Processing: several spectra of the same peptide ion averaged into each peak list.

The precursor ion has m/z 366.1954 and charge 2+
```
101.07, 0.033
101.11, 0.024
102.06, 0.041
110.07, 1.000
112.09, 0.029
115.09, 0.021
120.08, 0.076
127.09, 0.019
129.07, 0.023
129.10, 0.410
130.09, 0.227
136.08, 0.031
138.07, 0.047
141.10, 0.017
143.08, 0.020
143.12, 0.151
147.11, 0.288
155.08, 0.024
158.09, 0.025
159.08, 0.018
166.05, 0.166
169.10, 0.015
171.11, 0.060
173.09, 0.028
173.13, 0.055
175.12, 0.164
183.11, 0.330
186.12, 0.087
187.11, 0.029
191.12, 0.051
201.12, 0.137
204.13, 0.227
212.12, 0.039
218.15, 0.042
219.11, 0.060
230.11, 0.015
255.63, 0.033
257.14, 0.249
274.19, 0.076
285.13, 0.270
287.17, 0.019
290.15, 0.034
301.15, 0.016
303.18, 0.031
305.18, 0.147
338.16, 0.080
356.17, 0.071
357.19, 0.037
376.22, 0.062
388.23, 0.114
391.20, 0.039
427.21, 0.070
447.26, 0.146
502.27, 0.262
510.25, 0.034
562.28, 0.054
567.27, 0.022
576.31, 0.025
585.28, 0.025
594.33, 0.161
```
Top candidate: HFAATGK (99%)
Modifications: none
Share of listed intensity explained: 68%
Cleavages seen: 6 of 6
From protein: Fructose-bisphosphate aldolase class 2 (fbaA, P0AB71)
Position in protein: 130-136
Order taken from the database: none
Peak assignments: y1 (147.11) | y2 (204.13) | y3 (305.18) | y4 (376.22) | y5 (447.26) | y6 (594.33) | b2 (285.13) | b3 (356.17) | b4 (427.21) | b6 (585.28) | y1-H2O (129.10) | y1-NH3 (130.09) | y2-H2O (186.12) | y2-NH3 (187.11) | y3-H2O (287.17) | y6-H2O (576.31) | b3-H2O (338.16) | b5-H2O (510.25) | b5-H2O^2 (255.63) | b6-H2O (567.27) | a2 (257.14) | parent-H2O^2 (357.19) | internal AA-CO (115.09) | internal AA (143.08) | internal AT-H2O (155.08) | internal TG (159.08) | internal AT (173.09) | internal FA-CO (191.12) | internal FA (219.11) | internal ATG (230.11) | internal FAA (290.15) | internal AATG (301.15) | internal FAAT (391.20) | imm(K) (101.11) | imm(H) (110.07) | imm(F) (120.08)

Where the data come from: The biological material was derived from Escherichia coli. The method of fragmentation was HCD.